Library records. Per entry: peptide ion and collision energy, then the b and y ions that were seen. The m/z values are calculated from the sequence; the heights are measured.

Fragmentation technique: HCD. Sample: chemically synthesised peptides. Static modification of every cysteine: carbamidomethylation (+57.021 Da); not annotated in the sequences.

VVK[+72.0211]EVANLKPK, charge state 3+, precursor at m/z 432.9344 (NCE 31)
147.11|370 "y1"
199.14|336 "b2"
243.18|9 "y4++"
244.17|999 "y2"
264.66|12 "b4++"
314.19|27 "b5++"
335.72|77 "y6++"
372.26|193 "y3"
385.25|63 "y7++"
449.77|182 "y8++"
485.34|178 "y4"
528.30|426 "b4"
549.83|800 "y9++"
575.85|15 "b10++"
599.39|454 "y5"
627.37|101 "b5"
670.42|320 "y6"
698.41|19 "b6"
769.49|324 "y7"
812.45|13 "b7"
898.54|264 "y8"

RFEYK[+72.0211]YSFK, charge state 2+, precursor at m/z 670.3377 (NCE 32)
147.11|999 "y1"
294.18|530 "y2"
298.64|4 "b4++"
381.21|290 "y3"
398.70|140 "b5++"
433.22|202 "b3"
454.23|50 "y6++"
480.23|6 "b6++"
523.75|49 "b7++"
544.28|130 "y4"
596.28|147 "b4"
597.28|59 "b8++"
744.39|63 "y5"
796.40|414 "b5"
907.46|39 "y6"
959.46|185 "b6"
1036.50|21 "y7"
1046.49|325 "b7"
1183.57|35 "y8"
1193.56|202 "b8"

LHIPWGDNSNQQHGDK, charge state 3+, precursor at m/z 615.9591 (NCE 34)
147.11|101 "y1"
251.15|999 "b2"
262.14|36 "y2"
319.16|121 "y3"
364.23|413 "b3"
456.22|105 "y4"
584.28|142 "y5"
600.26|27 "y11++"
647.37|30 "b5"
693.30|91 "y12++"
712.34|28 "y6"
741.82|278 "y13++"
798.36|34 "y14++"
826.38|44 "y7"
913.41|54 "y8"
1027.46|65 "y9"
1199.50|221 "y11"
1385.58|40 "y12"

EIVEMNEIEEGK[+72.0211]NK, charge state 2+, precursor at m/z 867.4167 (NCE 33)
147.11|238 "y1"
243.13|999 "b2"
261.16|338 "y2"
342.20|297 "b3"
461.27|165 "y3"
471.24|214 "b4"
518.29|645 "y4"
647.34|382 "y5"
776.38|707 "y6"
889.46|600 "y7"
1018.51|312 "y8"
1132.55|567 "y9"
1263.59|474 "y10"
1392.63|379 "y11"
1491.70|199 "y12"